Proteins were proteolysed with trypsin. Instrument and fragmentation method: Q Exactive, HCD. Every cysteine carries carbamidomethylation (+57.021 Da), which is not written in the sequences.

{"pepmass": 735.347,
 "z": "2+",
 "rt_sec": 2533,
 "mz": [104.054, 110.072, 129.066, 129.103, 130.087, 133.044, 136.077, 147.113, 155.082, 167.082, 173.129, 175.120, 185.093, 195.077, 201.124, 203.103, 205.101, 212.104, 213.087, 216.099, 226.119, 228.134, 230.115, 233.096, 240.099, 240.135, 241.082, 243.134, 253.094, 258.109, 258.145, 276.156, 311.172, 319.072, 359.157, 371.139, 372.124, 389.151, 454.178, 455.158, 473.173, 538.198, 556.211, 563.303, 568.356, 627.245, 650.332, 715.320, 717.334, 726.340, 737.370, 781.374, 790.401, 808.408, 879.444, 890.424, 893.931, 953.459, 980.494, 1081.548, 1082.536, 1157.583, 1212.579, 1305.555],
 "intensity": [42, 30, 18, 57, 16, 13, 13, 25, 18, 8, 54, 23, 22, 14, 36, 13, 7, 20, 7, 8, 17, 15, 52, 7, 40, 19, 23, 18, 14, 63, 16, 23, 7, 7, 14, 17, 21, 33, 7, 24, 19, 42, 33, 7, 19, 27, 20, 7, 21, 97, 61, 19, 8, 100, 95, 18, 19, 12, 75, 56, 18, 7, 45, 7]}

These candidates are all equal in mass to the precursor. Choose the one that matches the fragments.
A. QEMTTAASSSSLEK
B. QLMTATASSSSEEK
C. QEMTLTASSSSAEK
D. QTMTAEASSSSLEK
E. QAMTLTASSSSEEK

Chosen: A (QEMTTAASSSSLEK). Matched b and y ion counts: 12 for A, 2 for B, 7 for C, 7 for D and 2 for E.

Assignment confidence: 0.99
Assigned peaks:
104.054  imm. M
129.103  y1-H2O
130.087  y1-NH3
147.113  y1
173.129  int(SL-CO)
185.093  int(TT-H2O)
201.124  int(SL)
203.103  int(TT)
205.101  int(MT-CO)
230.115  a2
233.096  int(MT)
240.099  b2-H2O
241.082  b2-NH3
243.134  int(LE)
258.109  b2
258.145  y2-H2O
276.156  y2
371.139  b3-H2O
372.124  b3-NH3
389.151  b3
473.173  b4-NH3
563.303  y5
650.332  y6
726.340  precursor-H2O^2+
737.370  y7
790.401  y8-H2O
808.408  y8
879.444  y9
980.494  y10
1081.548  y11
1212.579  y12
1305.555  b13-H2O